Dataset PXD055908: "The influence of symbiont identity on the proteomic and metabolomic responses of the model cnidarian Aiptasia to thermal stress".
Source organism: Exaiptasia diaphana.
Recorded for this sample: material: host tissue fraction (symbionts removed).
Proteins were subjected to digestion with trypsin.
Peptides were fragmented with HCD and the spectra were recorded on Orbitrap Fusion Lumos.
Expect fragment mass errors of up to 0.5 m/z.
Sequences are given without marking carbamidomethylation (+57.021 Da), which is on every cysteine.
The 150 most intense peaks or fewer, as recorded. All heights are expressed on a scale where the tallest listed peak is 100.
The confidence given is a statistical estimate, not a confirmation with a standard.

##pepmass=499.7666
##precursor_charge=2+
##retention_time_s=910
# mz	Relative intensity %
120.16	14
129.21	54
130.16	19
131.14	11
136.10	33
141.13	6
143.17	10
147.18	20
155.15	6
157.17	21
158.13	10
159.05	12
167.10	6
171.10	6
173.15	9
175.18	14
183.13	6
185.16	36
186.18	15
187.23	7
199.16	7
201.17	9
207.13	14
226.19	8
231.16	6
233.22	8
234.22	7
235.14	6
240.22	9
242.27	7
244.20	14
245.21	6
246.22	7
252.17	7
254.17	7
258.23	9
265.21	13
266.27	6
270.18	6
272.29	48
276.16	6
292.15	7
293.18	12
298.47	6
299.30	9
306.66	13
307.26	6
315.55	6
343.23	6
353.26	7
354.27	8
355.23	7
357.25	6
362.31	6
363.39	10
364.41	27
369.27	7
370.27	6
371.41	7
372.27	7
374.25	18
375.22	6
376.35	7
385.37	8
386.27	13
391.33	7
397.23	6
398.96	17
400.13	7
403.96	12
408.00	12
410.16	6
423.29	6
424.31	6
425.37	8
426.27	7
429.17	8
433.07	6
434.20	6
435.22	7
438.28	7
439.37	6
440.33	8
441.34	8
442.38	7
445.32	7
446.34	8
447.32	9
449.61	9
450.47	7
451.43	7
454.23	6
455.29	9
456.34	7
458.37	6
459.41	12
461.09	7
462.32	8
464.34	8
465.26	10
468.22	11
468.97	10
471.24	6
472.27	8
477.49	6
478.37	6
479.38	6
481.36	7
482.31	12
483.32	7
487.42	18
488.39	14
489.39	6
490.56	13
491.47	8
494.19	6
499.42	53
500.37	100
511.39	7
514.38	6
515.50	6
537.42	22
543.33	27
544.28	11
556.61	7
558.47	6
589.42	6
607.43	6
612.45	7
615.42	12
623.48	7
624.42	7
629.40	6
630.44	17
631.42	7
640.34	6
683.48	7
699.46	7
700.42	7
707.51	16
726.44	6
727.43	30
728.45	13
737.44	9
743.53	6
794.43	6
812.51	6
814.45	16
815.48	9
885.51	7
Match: LASPSPSSPR (99%)
PTMs: none
Chemical formula: C42H71N13O15
Cleavages seen: 8 of 9
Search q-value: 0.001
Protein's organism: Exaiptasia diaphana
Ions assigned: 157.17 a2 or y1-H2O, 175.18 y1, 185.16 b2, 244.20 a3, 272.29 y2 or b3, 364.41 y7++, 369.27 b4, 438.28 b5-H2O, 446.34 y4, 543.33 y5, 544.28 y5 isotope, 630.44 y6, 631.42 y6 isotope, 640.34 b7, 727.43 y7, 728.45 y7 isotope, 814.45 y8, 815.48 y8 isotope, 885.51 y9